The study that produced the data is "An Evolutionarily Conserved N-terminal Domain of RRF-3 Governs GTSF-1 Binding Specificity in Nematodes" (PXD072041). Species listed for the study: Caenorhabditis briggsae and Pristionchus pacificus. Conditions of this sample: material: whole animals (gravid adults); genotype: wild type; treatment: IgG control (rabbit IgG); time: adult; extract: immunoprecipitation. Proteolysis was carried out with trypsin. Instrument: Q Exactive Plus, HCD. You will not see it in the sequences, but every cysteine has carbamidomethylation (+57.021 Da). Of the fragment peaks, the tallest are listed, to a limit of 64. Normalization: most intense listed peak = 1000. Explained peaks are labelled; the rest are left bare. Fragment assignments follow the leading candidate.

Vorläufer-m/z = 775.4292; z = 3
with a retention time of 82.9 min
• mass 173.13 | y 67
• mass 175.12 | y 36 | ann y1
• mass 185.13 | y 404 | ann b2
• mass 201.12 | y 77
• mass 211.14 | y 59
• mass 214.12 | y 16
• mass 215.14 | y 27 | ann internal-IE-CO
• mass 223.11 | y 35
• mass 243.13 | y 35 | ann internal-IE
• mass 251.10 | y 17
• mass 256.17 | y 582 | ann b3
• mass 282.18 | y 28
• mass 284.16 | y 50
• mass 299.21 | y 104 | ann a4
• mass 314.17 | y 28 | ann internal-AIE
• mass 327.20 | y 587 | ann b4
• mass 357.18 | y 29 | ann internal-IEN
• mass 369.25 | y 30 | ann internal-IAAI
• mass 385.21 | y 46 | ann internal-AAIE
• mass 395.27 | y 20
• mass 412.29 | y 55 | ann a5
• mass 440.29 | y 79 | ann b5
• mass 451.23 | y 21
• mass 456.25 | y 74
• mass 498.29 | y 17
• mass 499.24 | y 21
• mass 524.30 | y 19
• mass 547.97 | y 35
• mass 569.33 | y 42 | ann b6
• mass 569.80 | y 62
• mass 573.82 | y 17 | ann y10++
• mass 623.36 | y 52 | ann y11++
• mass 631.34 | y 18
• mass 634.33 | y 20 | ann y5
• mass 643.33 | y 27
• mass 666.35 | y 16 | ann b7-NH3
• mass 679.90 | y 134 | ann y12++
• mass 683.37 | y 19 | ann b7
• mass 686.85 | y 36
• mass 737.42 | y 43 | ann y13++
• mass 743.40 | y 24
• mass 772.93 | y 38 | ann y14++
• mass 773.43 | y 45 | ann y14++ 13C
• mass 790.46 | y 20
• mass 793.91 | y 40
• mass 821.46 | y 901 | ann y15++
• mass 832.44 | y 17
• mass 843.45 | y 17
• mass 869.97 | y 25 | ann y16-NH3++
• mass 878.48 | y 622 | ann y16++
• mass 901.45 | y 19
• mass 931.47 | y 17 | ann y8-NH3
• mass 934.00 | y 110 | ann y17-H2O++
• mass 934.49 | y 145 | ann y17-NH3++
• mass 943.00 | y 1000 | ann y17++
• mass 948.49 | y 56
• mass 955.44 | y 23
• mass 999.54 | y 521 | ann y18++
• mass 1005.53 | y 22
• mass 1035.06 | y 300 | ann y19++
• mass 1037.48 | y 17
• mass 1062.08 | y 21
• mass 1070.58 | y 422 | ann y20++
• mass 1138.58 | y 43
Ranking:
#1 AIAAIENPADIVVVSARPYAQR (prob. 99%)
Molecular formula: C103H170N30O31; Calculated monoisotopic mass: 2323.2648 Da; Error: +0.4 ppm; Matched intensity: 87%; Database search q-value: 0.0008; Organism: Pristionchus pacificus; Precursor neutral mass: 2323.266 Da; Residues the ladder does not order: A1-I2, V13-R17, P18-Q21